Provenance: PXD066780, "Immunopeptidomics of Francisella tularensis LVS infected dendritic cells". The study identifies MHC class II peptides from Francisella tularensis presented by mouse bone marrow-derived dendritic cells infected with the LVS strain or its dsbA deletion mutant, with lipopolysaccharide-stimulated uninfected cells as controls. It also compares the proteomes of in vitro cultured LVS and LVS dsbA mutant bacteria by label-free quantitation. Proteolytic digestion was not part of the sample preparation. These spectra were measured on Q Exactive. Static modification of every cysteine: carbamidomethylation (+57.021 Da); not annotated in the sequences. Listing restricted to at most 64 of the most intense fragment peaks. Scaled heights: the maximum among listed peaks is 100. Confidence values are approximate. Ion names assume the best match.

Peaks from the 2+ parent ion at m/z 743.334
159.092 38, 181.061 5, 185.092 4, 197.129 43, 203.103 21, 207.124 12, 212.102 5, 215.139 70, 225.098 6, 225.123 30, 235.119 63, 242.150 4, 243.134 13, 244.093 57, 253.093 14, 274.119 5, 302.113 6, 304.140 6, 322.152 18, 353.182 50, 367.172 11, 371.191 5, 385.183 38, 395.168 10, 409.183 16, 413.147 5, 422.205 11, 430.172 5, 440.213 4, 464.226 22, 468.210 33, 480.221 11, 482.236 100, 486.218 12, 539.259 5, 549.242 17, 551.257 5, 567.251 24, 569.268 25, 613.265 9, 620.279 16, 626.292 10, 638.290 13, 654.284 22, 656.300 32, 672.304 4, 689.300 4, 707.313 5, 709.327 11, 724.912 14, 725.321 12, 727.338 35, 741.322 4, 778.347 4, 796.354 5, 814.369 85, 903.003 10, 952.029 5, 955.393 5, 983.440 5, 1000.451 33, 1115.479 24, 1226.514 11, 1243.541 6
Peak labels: 385.183 is y4 | 482.236 is y5 +P | 569.268 is y6 +S | 656.300 is y7 +S | 727.338 is y8 +A | 814.369 is y9 +S | 1000.451 is y10 +W | 1115.479 is y11 +D | 1243.541 is y12 +Q | 243.134 is b2 +EI | 371.191 is b3 +Q | 486.218 is b4 +D | 672.304 is b5 +W | 367.172 is y4-H2O | 464.226 is y5-H2O | 551.257 is y6-H2O | 638.290 is y7-H2O | 709.327 is y8-H2O | 796.354 is y9-H2O | 1226.514 is y12-NH3 | 613.265 is y12-H2O 2+ | 225.123 is b2-H2O | 353.182 is b3-H2O | 468.210 is b4-H2O | 654.284 is b5-H2O | 741.322 is b6-H2O | 215.139 is a2 | 185.092 is internal-SP | 207.124 is internal-PH-CO | 225.098 is internal-HS | 235.119 is internal-PH | 242.150 is internal-IQ | 244.093 is internal-QD | 274.119 is internal-WS | 302.113 is internal-DW | 304.140 is internal-SPH-H2O | 322.152 is internal-SPH | 409.183 is internal-SSPH | 430.172 is internal-QDW | 159.092 is imm W
Sequence: EIQDWSASSPHSAA (very high, 99%)
Modified residues: none
Molecular formula: C63H92N18O24
Monoisotopic mass: 1484.6532 Da
Cleavages seen: 9 of 13
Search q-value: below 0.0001
Observed mass: 1484.653 Da
Stretches of unproven order: E1-I2, H11-A14